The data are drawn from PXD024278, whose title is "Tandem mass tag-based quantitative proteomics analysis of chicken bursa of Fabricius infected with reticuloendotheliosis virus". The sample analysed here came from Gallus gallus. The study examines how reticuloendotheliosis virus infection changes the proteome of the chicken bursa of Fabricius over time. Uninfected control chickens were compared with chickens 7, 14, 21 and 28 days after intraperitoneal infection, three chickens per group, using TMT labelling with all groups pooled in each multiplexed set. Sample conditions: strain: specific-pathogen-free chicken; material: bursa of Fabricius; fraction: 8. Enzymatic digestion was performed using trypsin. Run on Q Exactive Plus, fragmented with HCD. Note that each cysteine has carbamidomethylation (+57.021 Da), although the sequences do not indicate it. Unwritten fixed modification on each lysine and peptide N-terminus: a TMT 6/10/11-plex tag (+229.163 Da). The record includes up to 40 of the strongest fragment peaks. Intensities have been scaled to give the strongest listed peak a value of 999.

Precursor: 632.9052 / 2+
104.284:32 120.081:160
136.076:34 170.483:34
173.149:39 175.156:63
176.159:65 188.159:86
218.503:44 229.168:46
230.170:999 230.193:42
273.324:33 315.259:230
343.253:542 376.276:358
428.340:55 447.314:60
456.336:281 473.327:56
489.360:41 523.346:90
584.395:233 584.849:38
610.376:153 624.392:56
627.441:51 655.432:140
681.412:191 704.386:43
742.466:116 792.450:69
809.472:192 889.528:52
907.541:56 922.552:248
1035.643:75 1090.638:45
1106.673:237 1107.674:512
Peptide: LLQASFK
Confidence: more likely than not
Not ruled out: LIQASFK (less likely)
Precursor neutral mass: 1263.796 Da
Peak labels, assuming the first: 230.17 tag ion, 343.25 b1, 376.28 y1, 456.34 b2, 922.55 y6, 584.40 b3, 315.26 a1, 809.47 y5, 681.41 y4, 120.08 immonium F, 610.38 y3, 655.43 b4, 742.47 b5, 523.35 y2, 792.45 y5-17, 624.39 prec-17^2, 428.34 a2, 889.53 b6, 627.44 a4